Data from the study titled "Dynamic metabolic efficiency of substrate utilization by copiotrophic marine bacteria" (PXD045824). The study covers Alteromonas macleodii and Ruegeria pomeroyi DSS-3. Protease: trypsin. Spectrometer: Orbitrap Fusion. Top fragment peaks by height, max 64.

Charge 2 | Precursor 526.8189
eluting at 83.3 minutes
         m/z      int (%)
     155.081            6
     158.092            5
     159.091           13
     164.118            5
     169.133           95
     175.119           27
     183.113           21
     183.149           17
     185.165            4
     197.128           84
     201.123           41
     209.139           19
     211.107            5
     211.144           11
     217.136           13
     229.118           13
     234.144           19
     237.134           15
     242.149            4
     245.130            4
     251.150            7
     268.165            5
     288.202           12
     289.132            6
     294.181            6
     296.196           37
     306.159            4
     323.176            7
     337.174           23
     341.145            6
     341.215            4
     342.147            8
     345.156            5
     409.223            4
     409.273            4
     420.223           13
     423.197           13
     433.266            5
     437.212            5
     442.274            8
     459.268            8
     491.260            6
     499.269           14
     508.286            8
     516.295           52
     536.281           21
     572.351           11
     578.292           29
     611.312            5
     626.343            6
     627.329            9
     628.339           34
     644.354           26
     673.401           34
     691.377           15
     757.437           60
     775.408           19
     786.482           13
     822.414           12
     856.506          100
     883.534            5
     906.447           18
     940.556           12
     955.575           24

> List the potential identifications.
PVVLQPIMR, probability 99%

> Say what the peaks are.
ion	m/z
y1-NH3	158.09
a2	169.13
y1	175.12
int(PI-CO)	183.15
b2	197.13
int(PI)	211.14
int(IM-CO)	217.14
int(LQ)	242.15
int(IM)	245.13
y2-NH3	289.13
b3	296.20
y2	306.16
int(VLQ)	341.22
y4-NH3	499.27
y4	516.30
y5-NH3	627.33
y5	644.35
y6	757.44
y7	856.51
y8	955.58

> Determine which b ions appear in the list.
b2 and b3.